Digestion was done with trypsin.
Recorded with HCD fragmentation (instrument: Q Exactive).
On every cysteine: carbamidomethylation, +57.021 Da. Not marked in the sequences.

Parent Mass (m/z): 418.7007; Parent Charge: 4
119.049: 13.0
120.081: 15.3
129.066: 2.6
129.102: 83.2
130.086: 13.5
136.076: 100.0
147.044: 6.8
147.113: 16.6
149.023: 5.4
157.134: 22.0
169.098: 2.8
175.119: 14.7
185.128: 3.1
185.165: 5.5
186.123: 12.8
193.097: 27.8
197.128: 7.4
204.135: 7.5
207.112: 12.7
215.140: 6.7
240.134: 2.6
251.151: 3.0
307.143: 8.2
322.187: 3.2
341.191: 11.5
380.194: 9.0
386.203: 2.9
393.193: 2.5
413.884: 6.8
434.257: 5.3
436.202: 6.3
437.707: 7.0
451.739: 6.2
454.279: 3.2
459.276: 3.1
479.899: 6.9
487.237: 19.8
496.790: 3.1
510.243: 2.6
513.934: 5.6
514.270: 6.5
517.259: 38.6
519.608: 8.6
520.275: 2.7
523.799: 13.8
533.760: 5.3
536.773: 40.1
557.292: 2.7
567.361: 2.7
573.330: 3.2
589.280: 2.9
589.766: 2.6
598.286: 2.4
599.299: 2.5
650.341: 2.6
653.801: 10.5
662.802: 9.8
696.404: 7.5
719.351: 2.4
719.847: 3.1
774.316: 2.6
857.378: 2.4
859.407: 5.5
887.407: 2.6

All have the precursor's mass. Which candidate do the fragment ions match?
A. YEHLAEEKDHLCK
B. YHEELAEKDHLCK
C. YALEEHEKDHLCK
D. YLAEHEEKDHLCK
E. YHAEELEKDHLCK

It's C: YALEEHEKDHLCK.

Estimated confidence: 99%
Identified fragments:
129.10: y1-H2O
130.09: y1-NH3
136.08: Imm-Y
147.11: y1
207.11: a2
307.14: y2
479.90: y11(3+)
533.76: y8(2+)
557.29: y4
589.28: y9-H2O(2+)
589.77: y9-NH3(2+)
598.29: y9(2+)
653.80: y10-H2O(2+)
662.80: y10(2+)
719.35: y11(2+)
719.85: y11(2+) M+1